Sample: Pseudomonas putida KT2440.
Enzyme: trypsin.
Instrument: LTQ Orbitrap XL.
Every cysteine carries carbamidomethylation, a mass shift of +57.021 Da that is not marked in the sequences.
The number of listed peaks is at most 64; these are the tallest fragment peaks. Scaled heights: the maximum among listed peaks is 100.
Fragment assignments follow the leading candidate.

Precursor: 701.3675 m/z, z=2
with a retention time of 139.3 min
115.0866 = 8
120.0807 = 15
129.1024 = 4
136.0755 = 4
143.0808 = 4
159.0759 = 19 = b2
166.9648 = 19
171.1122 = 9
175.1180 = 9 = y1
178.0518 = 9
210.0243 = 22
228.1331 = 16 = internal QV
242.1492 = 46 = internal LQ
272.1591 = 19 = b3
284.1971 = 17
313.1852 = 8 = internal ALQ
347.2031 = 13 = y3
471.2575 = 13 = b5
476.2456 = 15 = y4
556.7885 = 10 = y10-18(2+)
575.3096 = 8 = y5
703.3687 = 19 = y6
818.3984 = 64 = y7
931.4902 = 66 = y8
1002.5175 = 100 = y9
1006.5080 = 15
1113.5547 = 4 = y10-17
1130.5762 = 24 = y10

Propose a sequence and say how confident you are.
SALQALDQVEATR - near certain

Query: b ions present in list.
b2, b3 and b5.

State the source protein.
2-amino-4-hydroxy-6-hydroxymethyldihydropteridine pyrophosphokinase (folK, Q88DX0), residues 22 to 34.